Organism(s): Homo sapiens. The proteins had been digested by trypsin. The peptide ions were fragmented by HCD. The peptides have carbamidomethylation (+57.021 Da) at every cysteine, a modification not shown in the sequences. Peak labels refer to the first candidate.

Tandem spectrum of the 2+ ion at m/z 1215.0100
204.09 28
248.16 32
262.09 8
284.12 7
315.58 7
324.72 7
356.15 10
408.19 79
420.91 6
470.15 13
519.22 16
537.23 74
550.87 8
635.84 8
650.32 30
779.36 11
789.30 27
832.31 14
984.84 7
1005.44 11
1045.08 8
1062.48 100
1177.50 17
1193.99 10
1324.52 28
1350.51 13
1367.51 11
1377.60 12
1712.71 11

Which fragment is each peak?
y2 +TK 248.16; y3 +C 408.19; y4 +E 537.23; y5 +I 650.32; y6 +E 779.36; y9 +GPE 1062.48; y10 +D 1177.50; y12 +SL 1377.60; y15 +DGY 1712.71; b7 832.31; b12 1367.51; y4-H2O 519.22; int(CT) 262.09; int(GPE) 284.12; int(PEE) 356.15; int(GCHD) 470.15

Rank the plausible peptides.
(carb)-ATFGCHDGYSLDGPEEIECTK
Confidence in the match: 99%
Alternatives: nothing close

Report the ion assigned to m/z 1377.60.
Identity of m/z 1377.60: y12 - the last 12 residues (SLDGPEEIECTK), charge 1+.